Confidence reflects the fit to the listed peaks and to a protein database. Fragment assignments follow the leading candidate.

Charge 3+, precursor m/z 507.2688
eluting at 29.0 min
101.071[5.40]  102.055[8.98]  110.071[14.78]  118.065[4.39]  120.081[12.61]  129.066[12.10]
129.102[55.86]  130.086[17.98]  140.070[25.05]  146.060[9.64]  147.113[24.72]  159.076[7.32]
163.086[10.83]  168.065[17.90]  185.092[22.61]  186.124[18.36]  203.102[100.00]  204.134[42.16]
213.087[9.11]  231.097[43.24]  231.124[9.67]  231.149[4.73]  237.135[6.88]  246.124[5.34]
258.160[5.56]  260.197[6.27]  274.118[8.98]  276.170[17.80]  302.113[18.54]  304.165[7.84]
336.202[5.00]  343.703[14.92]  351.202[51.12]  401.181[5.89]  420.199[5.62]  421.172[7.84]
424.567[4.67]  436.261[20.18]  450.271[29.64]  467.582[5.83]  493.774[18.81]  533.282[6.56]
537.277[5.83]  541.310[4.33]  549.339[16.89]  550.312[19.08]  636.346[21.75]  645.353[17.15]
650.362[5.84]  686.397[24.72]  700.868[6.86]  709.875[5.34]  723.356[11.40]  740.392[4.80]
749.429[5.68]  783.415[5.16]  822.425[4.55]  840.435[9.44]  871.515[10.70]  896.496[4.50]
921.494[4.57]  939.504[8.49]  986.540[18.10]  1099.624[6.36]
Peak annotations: E immonium (102.06) | H immonium (110.07) | F immonium (120.08) | y1-H2O (129.10) | y1-NH3 (130.09) | y1 (147.11) | y2-H2O (186.12) | a2 (203.10) | y2 (204.13) | b2-H2O (213.09) | b2 (231.10) | int. HV (237.14) | int. W(kyn)L-CO (276.17) | int. W(kyn)L (304.17) | int. HVV (336.20) | y6^2+ (343.70) | y3 (351.20) | b3 (421.17) | y8^2+ (436.26) | y4 (450.27) | y9^2+ (493.77) | y10-H2O^2+ (541.31) | y5 (549.34) | y10^2+ (550.31) | y11-H2O^2+ (636.35) | y11^2+ (645.35) | y6 (686.40) | y12-H2O^2+ (700.87) | y12^2+ (709.88) | y8 (871.52) | y9 (986.54) | y10 (1099.62)
Assignment: TEW(kyn)LDGKHVVFGK
Match probability: 90%
PTMs: oxidation to kynurenine on W3; Formula: C70H106N18O20; Precursor mass error: +1.0 ppm; Explained intensity: 71%; Cleavages seen: 11 of 12; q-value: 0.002; Protein: Peptidyl-prolyl cis-trans isomerase A (PPIA, P62937)

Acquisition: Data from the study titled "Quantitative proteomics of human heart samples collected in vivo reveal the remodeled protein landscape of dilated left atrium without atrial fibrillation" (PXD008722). In terms of species, the sample is from Homo sapiens. Experimental condition: material: right atrium biopsy; clinical group: mitral valve regurgitation; fraction: 1. Digestion enzyme: trypsin. The instrument in this experiment was Q Exactive; ions were fragmented by HCD.